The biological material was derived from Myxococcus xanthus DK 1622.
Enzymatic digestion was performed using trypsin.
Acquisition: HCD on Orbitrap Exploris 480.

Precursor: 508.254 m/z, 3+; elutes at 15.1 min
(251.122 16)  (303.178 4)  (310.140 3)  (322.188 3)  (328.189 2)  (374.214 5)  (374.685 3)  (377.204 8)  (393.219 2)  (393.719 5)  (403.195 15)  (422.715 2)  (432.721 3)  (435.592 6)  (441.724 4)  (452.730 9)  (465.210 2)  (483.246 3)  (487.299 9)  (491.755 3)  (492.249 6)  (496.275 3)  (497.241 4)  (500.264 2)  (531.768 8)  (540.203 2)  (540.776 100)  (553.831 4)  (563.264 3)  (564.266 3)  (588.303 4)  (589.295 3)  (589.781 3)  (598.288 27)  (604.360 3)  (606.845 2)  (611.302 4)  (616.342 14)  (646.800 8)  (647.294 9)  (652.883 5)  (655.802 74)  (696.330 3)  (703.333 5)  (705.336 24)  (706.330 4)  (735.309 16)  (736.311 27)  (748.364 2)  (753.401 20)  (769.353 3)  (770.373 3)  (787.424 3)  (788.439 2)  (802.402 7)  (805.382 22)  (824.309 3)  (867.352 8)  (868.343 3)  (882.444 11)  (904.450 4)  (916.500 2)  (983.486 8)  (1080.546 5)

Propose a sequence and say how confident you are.
LVDDPTEHELAQR (firm)

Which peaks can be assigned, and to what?
| m/z | ion |
|---|---|
| 303.178 | y2 +QR |
| 374.214 | y3 +A |
| 487.299 | y4 +L |
| 616.342 | y5 +E |
| 753.401 | y6 +H |
| 377.204 | y6^2 |
| 882.444 | y7 +E |
| 441.724 | y7^2 |
| 983.486 | y8 +T |
| 492.249 | y8^2 |
| 1080.546 | y9 +P |
| 540.776 | y9^2 |
| 598.288 | y10^2 +D |
| 655.802 | y11^2 +D |
| 705.336 | y12^2 +V |
| 328.189 | b3 +LVD |
| 432.721 | y7-H2O^2 |
| 483.246 | y8-H2O^2 |
| 531.768 | y9-H2O^2 |
| 589.781 | y10-NH3^2 |
| 646.800 | y11-H2O^2 |
| 647.294 | y11-NH3^2 |
| 696.330 | y12-H2O^2 |
| 465.210 | int PTEH |

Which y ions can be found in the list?
y2, y3, y4, y5, y6, y7, y8, y9, y10, y11 and y12.

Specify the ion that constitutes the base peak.
That's y9^2 at m/z 540.776, in other words the last 9 residues (PTEHELAQR), charge 2+.

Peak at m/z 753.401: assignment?
Ion y6 is the peak at m/z 753.401: the last 6 residues (HELAQR), charge 1+.